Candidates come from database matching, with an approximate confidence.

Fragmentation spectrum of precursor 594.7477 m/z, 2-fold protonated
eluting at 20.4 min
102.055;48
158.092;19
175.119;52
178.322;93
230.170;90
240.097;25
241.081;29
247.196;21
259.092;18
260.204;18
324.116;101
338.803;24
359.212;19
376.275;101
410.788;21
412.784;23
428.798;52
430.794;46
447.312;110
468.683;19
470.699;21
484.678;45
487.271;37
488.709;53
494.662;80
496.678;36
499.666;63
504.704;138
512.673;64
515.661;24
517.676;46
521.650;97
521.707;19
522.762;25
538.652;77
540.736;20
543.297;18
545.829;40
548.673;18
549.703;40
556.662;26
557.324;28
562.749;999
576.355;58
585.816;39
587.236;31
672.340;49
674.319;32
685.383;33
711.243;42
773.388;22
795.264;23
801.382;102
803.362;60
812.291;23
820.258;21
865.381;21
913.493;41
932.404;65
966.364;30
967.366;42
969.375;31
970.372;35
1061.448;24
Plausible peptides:
1) (tmt)-M(ox)TEEEC(mmts)R (strong)
Modifications: a TMT 6/10/11-plex tag on the N-terminus, oxidation on M1 and methylthio (MMTS) blocking on C6
Elemental formula: C42[13C]4H78N11[15N]O18S3
Calculated mass: 1187.4824 Da
Precursor mass error: -1.3 ppm
Intensity explained: 42%
Cleavages seen: 4 of 6
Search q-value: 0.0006
Stretches of unproven order: none
Fragment ions:
102.055;48 = immonium E
158.092;19 = y1-NH3
175.119;52 = y1
178.322;93 = unknown
230.170;90 = whole tag
240.097;25 = unknown
241.081;29 = unknown
247.196;21 = unknown
259.092;18 = unknown
260.204;18 = unknown
324.116;101 = y2
338.803;24 = unknown
359.212;19 = unknown
376.275;101 = unknown
410.788;21 = unknown
412.784;23 = unknown
428.798;52 = unknown
430.794;46 = unknown
447.312;110 = unknown
468.683;19 = unknown
470.699;21 = unknown
484.678;45 = unknown
487.271;37 = unknown
488.709;53 = unknown
494.662;80 = unknown
496.678;36 = unknown
499.666;63 = unknown
504.704;138 = unknown
512.673;64 = unknown
515.661;24 = unknown
517.676;46 = unknown
521.650;97 = unknown
521.707;19 = unknown
522.762;25 = unknown
538.652;77 = unknown
540.736;20 = unknown
543.297;18 = b3-CH4SO
545.829;40 = unknown
548.673;18 = unknown
549.703;40 = unknown
556.662;26 = unknown
557.324;28 = unknown
562.749;999 = parent-CH4SO++
576.355;58 = unknown
585.816;39 = unknown
587.236;31 = unknown
672.340;49 = b4-CH4SO
674.319;32 = unknown
685.383;33 = unknown
711.243;42 = y5
773.388;22 = unknown
795.264;23 = y6-NH3
801.382;102 = b5-CH4SO
803.362;60 = unknown
812.291;23 = y6
820.258;21 = unknown
865.381;21 = b5
913.493;41 = unknown
932.404;65 = unknown
966.364;30 = unknown
967.366;42 = unknown
969.375;31 = unknown
970.372;35 = unknown
1061.448;24 = unknown

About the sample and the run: Sample from Mus musculus. The sample: strain: C57BL/6J; material: quadriceps muscle; extract: TiO2 phosphopeptide enrichment (acetyl-lysine flow-through); sex: female; mixed groups: young, aged, aged + Corylin, pooled reference. For digestion, trypsin was used. Recorded on Orbitrap Fusion Lumos.